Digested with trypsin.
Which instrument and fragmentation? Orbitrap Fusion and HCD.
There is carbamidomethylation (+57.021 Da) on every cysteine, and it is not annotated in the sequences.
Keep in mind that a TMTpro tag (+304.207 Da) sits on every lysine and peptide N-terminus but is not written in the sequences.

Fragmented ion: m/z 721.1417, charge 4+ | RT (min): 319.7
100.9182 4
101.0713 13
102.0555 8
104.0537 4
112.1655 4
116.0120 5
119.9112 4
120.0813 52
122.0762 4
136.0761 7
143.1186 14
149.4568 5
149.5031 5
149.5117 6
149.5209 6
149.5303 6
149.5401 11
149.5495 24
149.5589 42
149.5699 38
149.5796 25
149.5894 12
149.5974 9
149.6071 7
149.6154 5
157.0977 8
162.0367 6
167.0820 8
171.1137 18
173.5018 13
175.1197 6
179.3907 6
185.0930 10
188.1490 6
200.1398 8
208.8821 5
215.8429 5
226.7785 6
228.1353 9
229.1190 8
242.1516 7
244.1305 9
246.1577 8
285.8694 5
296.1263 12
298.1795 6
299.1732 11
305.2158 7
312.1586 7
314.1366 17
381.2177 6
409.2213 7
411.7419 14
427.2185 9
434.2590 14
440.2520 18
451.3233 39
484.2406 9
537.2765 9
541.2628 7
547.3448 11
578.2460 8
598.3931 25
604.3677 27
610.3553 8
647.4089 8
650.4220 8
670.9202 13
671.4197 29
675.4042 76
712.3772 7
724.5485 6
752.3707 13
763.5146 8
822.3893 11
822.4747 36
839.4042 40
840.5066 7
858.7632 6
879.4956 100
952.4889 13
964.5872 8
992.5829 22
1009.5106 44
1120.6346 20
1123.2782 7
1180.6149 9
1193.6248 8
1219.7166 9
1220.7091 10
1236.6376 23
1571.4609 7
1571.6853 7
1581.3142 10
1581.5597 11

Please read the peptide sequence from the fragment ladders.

The precursor ion (m/z 721.1417, charge 4+) has a neutral mass of 2880.538 Da.

y ladder, starting at 19.018 for water plus a proton, read from the C-terminus:
y1 175.1197: +156.1019 = R
y2 246.1577: +71.0380 = A
y3 409.2213: +163.0636 = Y
y4 537.2765: +128.0552 = Q
y6 752.3707: +215.0942 = perhaps N + T, or Q + S (order unknown)
y7 839.4042: +87.0335 = S
y8 952.4889: +113.0847 = L/I
y9 1009.5106: +57.0217 = G
y(n) 1236.6376: +227.1270 = perhaps A + R, or L/I + N, or Q + V (order unknown)
From the last y ion to the whole peptide (MH+): 1644.91 = a stretch that the mass alone does not identify

b series, N-terminal residue first, counted from a proton (1.007):
b1 434.2590: +433.2517 = E with the terminal +304.21
b2 547.3448: +113.0858 = L/I
b3 604.3677: +57.0229 = G
b4 675.4042: +71.0365 = A
b5 822.4747: +147.0705 = F
b6 879.4956: +57.0209 = G
b7 992.5829: +113.0873 = L/I
b8 1120.6346: +128.0517 = Q
b9 1219.7166: +99.0820 = V

Given the precursor mass, the b ion at 1219.7166 and the y ion at 1236.6376 break bonds that are 426.20 apart: a stretch that the mass alone does not identify

Reading, N- to C-terminus: ELGAFGLQV<gap 426.20><gap 227.1270>GLS<gap 215.0942>QYAR (unresolved stretches are given as masses). Mass does not tell L from I, so L stands for either.

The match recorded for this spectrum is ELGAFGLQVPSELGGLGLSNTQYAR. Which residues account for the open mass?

426.20: PSEL, 426.211 by calculation
227.1270: GGL, 227.127 by calculation
215.0942: NT, 215.091 by calculation
Total: 2880.531 Da calculated, 2880.538 Da from the precursor.

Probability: 0.99
Fragment ions: 101.07 = imm(Q) | 102.06 = imm(E) | 120.08 = imm(F) | 136.08 = imm(Y) | 143.12 = int LG-CO | 157.10 = int PS-CO | 167.08 = int PS-H2O | 171.11 = int LG | 175.12 = y1 | 185.09 = int PS | 200.14 = int QV-CO | 228.14 = int QV | 242.15 = int LQ | 246.16 = y2 | 296.13 = int PSE-H2O | 299.17 = int GLQ | 305.22 = intact tag | 314.14 = int PSE | 409.22 = y3 | 427.22 = int PSEL | 434.26 = b1 | 484.24 = int PSELG | 537.28 = y4 | 541.26 = int PSELGG | 547.34 = b2 | 604.37 = b3 | 647.41 = a4 | 675.40 = b4 | 752.37 = y6 | 822.39 = y7-NH3 | 822.47 = b5 | 839.40 = y7 | 879.50 = b6 | 952.49 = y8 | 964.59 = a7 | 992.58 = b7 | 1009.51 = y9 | 1120.63 = b8 | 1219.72 = b9 | 1236.64 = y12